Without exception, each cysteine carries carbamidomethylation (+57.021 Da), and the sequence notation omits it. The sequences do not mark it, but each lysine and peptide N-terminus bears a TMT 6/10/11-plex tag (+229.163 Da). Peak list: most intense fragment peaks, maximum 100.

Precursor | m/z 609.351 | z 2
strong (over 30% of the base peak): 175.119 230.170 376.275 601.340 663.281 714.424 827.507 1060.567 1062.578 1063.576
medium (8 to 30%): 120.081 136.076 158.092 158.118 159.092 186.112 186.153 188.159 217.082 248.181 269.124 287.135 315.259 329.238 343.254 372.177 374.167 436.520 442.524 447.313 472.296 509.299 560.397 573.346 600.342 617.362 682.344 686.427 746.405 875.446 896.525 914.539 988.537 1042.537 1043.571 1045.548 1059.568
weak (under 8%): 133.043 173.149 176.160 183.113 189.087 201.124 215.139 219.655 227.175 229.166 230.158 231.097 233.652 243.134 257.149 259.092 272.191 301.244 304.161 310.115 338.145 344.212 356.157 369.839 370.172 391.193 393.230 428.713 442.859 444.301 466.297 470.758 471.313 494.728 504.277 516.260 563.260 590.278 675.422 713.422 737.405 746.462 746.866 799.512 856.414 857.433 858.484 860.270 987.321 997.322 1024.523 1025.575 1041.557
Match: LEELLSER
Conf.: confident
Alternative assignments: n/a
Molecular formula: C50[13C]4H93N12[15N]O18
Cleavages seen: 7 of 7
Species: Homo sapiens
Precursor neutral mass: 1216.687 Da
Order not fixed by the main ion series: none
Explained peaks: 175.119 is y1; 304.161 is y2; 391.193 is y3; 504.277 is y4; 617.362 is y5; 746.405 is y6; 875.446 is y7; 343.254 is b1; 472.296 is b2; 601.340 is b3; 714.424 is b4; 827.507 is b5; 914.539 is b6; 158.092 is y1-17; 287.135 is y2-17; 374.167 is y3-17; 857.433 is y7-18; 896.525 is b6-18; 1025.575 is b7-18; 315.259 is a1; 444.301 is a2; 573.346 is a3; 686.427 is a4; 799.512 is a5; 600.342 is p-18^2+; 372.177 is internal EEL; 230.170 is intact tag

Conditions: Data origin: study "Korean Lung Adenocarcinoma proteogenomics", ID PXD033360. Sampled organism(s): Homo sapiens. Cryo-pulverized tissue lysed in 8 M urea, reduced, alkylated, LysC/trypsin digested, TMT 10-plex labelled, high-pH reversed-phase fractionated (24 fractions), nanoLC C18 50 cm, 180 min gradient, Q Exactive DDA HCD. The sample: material: lung tissue; clinical group: never-smoker lung adenocarcinoma without EGFR or ALK alteration; extract: tryptic peptides, high-pH reversed-phase fraction, global proteome; fraction: 10. The proteins were cleaved with trypsin. Tandem mass spectra were obtained on Q Exactive by means of HCD fragmentation.